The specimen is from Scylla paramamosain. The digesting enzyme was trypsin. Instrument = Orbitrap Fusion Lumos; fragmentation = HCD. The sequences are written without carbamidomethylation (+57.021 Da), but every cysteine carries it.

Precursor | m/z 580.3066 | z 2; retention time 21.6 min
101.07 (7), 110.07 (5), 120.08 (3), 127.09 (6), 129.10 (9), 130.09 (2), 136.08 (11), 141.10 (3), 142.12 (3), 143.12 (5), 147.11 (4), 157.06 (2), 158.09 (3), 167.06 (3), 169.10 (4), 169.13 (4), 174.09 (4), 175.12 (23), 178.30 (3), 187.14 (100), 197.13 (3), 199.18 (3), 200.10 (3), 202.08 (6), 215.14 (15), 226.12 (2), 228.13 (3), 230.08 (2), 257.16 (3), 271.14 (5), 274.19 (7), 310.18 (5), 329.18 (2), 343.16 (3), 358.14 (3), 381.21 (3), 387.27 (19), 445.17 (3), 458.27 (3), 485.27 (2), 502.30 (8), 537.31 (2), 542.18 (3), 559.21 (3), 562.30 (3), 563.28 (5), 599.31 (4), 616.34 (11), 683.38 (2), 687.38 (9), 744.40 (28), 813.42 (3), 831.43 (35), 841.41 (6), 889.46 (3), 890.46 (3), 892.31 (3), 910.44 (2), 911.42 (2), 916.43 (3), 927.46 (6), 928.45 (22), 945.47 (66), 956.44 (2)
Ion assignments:
m/z 158.09: y1-NH3
m/z 174.09: int. NS-CO
m/z 175.12: y1
m/z 187.14: a2
m/z 197.13: b2-H2O
m/z 202.08: int. NS
m/z 215.14: b2
m/z 228.13: int. LN
m/z 230.08: int. ND
m/z 257.16: y2-NH3
m/z 274.19: y2
m/z 329.18: b3
m/z 343.16: int. NDI
m/z 358.14: int. GAND
m/z 387.27: y3
m/z 485.27: y4-NH3
m/z 502.30: y4
m/z 599.31: y5-NH3
m/z 616.34: y5
m/z 687.38: y6
m/z 744.40: y7
m/z 813.42: y8-H2O
m/z 831.43: y8
m/z 927.46: y9-H2O
m/z 928.45: y9-NH3
m/z 945.47: y9
Hits:
* TLNSGANDIVR (high, 99%)
Calculated monoisotopic mass: 1158.5993 Da
Precursor error: -0.6 ppm
Matched intensity: 73%
Bonds covered: 9 of 10
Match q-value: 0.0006
Protein match: Cryptocyanin (O3P69_003807, A0AAW0UFM7)
Location: 553-563
Order not shown by the fragments: T1-L2